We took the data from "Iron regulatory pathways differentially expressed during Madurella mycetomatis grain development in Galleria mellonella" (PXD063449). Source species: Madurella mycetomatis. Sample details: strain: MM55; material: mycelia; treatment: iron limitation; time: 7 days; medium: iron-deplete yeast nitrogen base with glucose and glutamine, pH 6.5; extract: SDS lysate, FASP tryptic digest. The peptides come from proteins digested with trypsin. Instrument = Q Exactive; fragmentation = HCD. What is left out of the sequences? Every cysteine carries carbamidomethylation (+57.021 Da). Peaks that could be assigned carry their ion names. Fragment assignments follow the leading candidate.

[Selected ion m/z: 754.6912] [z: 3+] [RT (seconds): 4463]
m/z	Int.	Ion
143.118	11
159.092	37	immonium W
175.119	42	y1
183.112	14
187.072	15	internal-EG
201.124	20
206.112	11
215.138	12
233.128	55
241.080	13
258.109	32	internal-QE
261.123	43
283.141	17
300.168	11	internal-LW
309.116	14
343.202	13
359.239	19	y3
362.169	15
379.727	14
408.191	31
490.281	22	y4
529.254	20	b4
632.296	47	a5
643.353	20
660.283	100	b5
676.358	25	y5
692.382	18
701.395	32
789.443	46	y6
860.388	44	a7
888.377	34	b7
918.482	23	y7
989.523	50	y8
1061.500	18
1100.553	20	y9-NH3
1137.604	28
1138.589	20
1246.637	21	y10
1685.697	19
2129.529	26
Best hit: RWEGMPMQEQAELWMALR
Certainty: confident
Runners-up: none
Calculated monoisotopic mass: 2261.0544 Da; Explained intensity: 57%; Bond coverage: 11 of 17; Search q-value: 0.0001; Source protein: Cytochrome c oxidase polypeptide V (MMYC01_208968, A0A175VWF9); Neutral mass: 2261.052 Da; Stretches of unproven order: R1-G4, P6-M7, E9-Q10, A16-L17